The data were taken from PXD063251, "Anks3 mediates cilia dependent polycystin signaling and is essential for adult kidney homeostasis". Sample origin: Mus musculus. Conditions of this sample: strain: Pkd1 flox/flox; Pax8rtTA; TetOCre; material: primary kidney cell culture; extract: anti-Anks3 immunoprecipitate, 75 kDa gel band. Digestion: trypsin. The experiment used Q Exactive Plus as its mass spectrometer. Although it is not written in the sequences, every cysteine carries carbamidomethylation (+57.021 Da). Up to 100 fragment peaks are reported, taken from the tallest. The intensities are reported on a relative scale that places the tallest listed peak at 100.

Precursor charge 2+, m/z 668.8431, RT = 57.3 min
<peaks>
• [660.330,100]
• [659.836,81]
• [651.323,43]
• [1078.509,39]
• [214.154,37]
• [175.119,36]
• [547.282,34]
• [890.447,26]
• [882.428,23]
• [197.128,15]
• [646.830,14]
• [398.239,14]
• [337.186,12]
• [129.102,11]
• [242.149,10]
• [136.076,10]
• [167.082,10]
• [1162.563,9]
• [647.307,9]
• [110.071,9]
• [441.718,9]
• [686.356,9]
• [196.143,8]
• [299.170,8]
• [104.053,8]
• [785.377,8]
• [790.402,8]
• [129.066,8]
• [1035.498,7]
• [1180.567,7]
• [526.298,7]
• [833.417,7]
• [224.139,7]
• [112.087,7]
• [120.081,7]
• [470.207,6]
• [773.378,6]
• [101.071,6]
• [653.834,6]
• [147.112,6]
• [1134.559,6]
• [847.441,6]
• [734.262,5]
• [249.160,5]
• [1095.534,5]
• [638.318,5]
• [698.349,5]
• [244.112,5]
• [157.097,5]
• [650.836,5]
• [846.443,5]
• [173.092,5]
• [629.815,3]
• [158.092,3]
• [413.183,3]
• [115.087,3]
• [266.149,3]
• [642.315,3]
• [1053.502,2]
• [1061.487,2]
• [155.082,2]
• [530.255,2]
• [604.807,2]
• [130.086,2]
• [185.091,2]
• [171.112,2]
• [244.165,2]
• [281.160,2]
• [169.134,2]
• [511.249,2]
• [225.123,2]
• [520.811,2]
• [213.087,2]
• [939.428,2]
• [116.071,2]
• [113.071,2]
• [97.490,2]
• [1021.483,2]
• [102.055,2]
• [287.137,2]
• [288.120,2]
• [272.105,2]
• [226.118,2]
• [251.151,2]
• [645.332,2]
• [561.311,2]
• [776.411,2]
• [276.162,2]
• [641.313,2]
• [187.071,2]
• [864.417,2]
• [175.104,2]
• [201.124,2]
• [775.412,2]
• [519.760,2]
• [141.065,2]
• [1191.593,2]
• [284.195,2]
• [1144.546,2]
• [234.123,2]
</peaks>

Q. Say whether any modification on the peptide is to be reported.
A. The answer is no.

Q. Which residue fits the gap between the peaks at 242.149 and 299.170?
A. It works out to 57.021, which fits glycine (G) (residue mass 57.021).

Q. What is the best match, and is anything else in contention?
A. QIGMGFRPSSTR, probability 0.99

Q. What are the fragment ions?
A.
a1 101.071
Imm-M 104.053
Imm-R-NH3 112.087
Imm-F 120.081
PS-CO internal 157.097
y1-NH3 158.092
PS-H2O internal 167.082
IG internal 171.112
y1 175.119
PS internal 185.091
a2 214.154
b2-H2O 224.139
b2-NH3 225.123
b2 242.149
y2 276.162
b3-H2O 281.160
b3 299.170
b4-NH3 413.183
b5-NH3 470.207
y9-NH3^2+ 511.249
y9^2+ 519.760
y5-NH3 530.255
y5 547.282
y11^2+ 604.807
p-H2O^2+ 659.836
p-NH3^2+ 660.330
y6-NH3 686.356
b7-NH3 773.378
b7 790.402
y7-NH3 833.417
y8-NH3 890.447
y9-NH3 1021.483
y10-NH3 1078.509
y10 1095.534
b11-H2O 1144.546
b11 1162.563
y11-NH3 1191.593